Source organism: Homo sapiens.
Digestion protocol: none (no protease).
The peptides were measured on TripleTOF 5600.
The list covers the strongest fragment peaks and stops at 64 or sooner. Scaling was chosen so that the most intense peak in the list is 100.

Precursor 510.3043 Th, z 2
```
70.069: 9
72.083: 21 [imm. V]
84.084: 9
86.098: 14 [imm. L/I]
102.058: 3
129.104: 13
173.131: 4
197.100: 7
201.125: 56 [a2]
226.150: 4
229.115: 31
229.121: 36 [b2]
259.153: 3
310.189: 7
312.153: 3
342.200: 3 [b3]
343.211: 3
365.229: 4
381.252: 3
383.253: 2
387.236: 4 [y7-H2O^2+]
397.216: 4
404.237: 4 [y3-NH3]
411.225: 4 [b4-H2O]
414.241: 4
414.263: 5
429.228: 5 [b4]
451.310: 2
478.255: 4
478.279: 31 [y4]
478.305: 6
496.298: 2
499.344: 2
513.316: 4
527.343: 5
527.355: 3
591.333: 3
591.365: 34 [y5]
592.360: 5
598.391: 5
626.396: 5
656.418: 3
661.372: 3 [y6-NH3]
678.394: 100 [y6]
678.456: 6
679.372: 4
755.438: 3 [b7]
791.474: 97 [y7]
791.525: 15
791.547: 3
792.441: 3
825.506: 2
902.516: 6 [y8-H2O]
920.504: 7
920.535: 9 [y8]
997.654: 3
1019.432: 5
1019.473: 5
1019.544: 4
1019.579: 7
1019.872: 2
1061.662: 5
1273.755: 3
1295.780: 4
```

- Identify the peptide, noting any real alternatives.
  VEISLGRVF - 99%

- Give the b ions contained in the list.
  b2, b3, b4 and b7.

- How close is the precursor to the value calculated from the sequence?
  The computed m/z is 510.2978; the error is therefore +12.7 ppm.

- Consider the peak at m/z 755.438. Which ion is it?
  What appears at m/z 755.438 is b7, namely the first 7 residues (VEISLGR), charge 1+.

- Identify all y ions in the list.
  y4, y5, y6, y7 and y8.